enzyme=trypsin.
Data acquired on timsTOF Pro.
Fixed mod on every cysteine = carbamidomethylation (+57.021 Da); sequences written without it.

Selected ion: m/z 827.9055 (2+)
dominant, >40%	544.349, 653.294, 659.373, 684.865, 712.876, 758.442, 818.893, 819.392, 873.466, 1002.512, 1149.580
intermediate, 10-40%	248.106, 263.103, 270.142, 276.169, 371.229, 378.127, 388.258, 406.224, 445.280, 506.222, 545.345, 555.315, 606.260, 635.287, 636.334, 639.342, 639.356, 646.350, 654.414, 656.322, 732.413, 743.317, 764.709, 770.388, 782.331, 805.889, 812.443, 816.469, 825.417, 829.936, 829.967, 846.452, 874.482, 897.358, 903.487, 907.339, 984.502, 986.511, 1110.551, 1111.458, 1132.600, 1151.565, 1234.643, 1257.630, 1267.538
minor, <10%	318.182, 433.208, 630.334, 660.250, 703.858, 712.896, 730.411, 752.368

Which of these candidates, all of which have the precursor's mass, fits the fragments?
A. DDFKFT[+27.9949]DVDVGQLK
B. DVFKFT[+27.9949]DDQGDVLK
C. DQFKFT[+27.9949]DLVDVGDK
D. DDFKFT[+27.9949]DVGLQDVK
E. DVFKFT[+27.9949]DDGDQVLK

Candidate A.

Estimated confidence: 0.90
Ion assignments: int(DF) = 263.103, int(FK) = 276.169, y3-NH3 = 371.229, b3 = 378.127, y3 = 388.258, y4 = 445.280, b4 = 506.222, y5 = 544.349, y11-H2O(2+) = 630.334, b5-H2O = 635.287, y11(2+) = 639.342, b5 = 653.294, y6 = 659.373, y12(2+) = 712.876, y7 = 758.442, y13(2+) = 770.388, b6 = 782.331, p-H2O(2+) = 818.893, p-NH3(2+) = 819.392, y8 = 873.466, b7 = 897.358, y9-H2O = 984.502, y9 = 1002.512, b9 = 1111.458, y10 = 1149.580, b11 = 1267.538